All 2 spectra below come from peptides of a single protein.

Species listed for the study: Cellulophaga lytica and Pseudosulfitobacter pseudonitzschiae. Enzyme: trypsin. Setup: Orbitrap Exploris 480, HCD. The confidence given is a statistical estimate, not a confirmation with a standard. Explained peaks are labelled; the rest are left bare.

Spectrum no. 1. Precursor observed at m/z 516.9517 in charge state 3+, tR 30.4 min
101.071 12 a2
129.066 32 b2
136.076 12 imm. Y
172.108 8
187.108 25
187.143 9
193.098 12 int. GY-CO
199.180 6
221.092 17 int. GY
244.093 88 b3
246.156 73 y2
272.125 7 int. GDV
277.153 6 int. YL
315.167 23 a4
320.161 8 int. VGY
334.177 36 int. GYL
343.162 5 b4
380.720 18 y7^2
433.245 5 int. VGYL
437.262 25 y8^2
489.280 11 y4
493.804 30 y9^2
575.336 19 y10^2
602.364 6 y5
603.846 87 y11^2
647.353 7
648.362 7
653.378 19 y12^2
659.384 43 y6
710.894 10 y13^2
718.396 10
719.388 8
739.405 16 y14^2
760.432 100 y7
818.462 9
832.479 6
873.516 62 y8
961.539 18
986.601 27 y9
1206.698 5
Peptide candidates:
1. AGDVGYLITGIKDAR	99%

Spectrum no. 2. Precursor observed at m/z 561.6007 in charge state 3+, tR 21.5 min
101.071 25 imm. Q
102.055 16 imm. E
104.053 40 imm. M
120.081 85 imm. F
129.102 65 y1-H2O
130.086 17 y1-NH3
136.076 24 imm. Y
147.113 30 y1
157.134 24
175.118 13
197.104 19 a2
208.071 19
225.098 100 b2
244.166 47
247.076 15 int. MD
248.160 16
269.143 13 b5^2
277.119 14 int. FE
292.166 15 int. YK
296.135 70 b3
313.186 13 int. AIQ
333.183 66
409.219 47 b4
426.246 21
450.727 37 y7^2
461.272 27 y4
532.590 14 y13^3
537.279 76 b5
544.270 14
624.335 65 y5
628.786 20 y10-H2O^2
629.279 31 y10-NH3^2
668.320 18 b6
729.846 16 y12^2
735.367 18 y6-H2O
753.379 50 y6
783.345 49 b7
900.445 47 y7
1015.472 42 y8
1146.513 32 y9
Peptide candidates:
1. SHAIQMDFEYKGEK	99%

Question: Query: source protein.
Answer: Elongation factor 4 (lepA, F0RGU4, Cellulophaga lytica).

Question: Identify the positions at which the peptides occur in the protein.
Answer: SHAIQMDFEYKGEK (56-69), AGDVGYLITGIKDAR (251-265).

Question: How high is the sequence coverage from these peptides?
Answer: 29/598 residues (5%).